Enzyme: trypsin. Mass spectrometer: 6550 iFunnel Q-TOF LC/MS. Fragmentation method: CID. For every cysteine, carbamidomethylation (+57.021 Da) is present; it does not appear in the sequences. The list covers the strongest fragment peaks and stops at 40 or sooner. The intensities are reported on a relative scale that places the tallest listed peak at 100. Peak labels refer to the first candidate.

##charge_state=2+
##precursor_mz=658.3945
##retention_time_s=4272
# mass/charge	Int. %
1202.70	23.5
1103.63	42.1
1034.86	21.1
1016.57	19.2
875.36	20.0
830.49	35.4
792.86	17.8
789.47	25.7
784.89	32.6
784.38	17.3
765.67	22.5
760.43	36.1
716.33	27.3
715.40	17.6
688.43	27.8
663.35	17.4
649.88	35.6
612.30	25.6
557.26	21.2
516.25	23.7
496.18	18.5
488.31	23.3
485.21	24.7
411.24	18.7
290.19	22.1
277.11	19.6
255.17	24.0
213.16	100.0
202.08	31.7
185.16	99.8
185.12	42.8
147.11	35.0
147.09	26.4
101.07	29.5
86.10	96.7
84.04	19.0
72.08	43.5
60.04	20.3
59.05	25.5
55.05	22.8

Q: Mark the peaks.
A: b2 (213.16), a2 (185.16), Imm-L/I (86.10), Imm-V (72.08), y10 (1103.63), precursor-NH3 2+ (649.88), y1 (147.11), internal SN (202.08), y6 (688.43), y7 (789.47), y11 (1202.70), y4 (488.31), b7 (715.40)

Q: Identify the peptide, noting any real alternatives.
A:
- LVSNLTSIIEVK	very high

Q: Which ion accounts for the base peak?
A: Peak m/z 213.16 -> b2: the first 2 residues (LV), charge 1+.